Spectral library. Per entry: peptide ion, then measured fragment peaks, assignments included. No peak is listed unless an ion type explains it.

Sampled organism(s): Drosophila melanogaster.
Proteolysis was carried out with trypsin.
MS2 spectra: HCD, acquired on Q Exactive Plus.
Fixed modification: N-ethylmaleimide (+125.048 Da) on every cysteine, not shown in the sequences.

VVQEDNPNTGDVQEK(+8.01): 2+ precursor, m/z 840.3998
155.127 9.81 [y1]
171.149 34.43 [a2]
199.144 25.18 [b2]
228.135 8.90 [int VQ]
258.109 18.44 [int QE]
266.159 6.59 [y2-H2O]
284.170 12.17 [y2]
327.203 27.25 [b3]
373.135 14.91 [int QED]
412.228 16.33 [y3]
456.246 9.72 [b4]
487.179 9.60 [int QEDN]
498.248 8.99 [y9²⁺]
511.297 16.55 [y4]
571.272 11.31 [b5]
668.290 6.76 [b6-NH3]
683.346 20.62 [y6]
685.314 12.60 [b6]
732.328 30.05 [y13-H2O²⁺]
741.334 18.14 [y13²⁺]
784.393 14.91 [y7]
831.893 7.40 [precursor-NH3²⁺]
898.436 8.95 [y8]
978.465 6.68 [y9-NH3]
995.489 100.00 [y9]
1109.531 25.84 [y10]
1224.560 27.89 [y11]
1353.603 29.48 [y12]
1464.634 7.71 [y13-NH3]
1481.662 9.10 [y13]
Match confidence: 0.90

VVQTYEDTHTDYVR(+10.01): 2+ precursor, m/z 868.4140
171.149 42.52 [a2]
185.127 23.57 [y1]
199.144 32.31 [b2]
212.103 9.32 [int QT-H2O]
228.134 8.12 [int VQ]
230.114 12.88 [int QT]
284.196 7.04 [y2]
327.203 37.63 [b3]
410.240 14.46 [b4-H2O]
411.222 11.09 [b4-NH3]
428.249 18.62 [b4]
447.259 37.61 [y3]
562.287 11.76 [y4]
573.302 9.03 [b5-H2O]
654.791 9.97 [y10²⁺]
663.334 23.60 [y5]
696.309 9.28 [y11-H2O²⁺]
705.314 27.92 [y11²⁺]
760.338 40.57 [y12-H2O²⁺]
760.833 100.00 [y12-NH3²⁺]
769.344 58.61 [y12²⁺]
800.394 22.06 [y6]
818.877 27.30 [y13²⁺]
859.409 39.54 [precursor-H2O²⁺]
901.441 33.42 [y7]
1016.467 37.96 [y8]
1127.502 6.50 [y9-H2O]
1145.511 66.08 [y9]
1289.562 6.58 [b11]
1290.565 7.05 [y10-H2O]
1308.575 59.11 [y10]
1391.615 7.69 [y11-H2O]
1409.622 67.69 [y11]
1520.660 10.52 [y12-NH3]
1537.680 19.51 [y12]
Match confidence: 0.99

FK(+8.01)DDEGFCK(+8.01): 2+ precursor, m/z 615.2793
120.081 22.80 [imm. F]
137.117 100.00 [y1-H2O]
155.127 7.51 [y1]
284.185 13.64 [b2]
383.185 10.97 [y2]
399.212 3.78 [b3]
532.734 6.37 [y8-H2O²⁺]
541.744 28.52 [y8²⁺]
587.274 7.14 [y4]
606.272 4.03 [precursor-H2O²⁺]
716.316 8.54 [y5]
831.344 8.67 [y6]
847.371 2.76 [b7]
946.371 56.49 [y7]
1082.480 4.58 [y8]
Match confidence: 0.99

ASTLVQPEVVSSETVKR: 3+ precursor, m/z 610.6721
175.119 8.15 [y1]
187.144 18.09 [int TL-CO]
197.129 10.36 [int TL-H2O]
201.124 12.23 [int TV]
215.139 13.15 [int TL]
227.103 6.87 [int PE]
228.135 14.50 [int VQ]
229.119 7.34 [int EV]
242.114 25.71 [b3-H2O]
260.125 7.35 [b3]
326.172 7.18 [int PEV]
355.198 9.69 [b4-H2O]
373.209 8.67 [b4]
615.839 100.00 [y11²⁺]
670.863 33.72 [y12-H2O²⁺]
671.358 56.15 [y12-NH3²⁺]
679.868 18.92 [y12²⁺]
729.403 30.79 [y13²⁺]
785.944 11.77 [y14²⁺]
806.439 22.52 [y7]
836.470 7.15 [y15²⁺]
905.507 18.19 [y8]
1004.575 7.19 [y9]
1230.671 31.49 [y11]
Match confidence: 0.99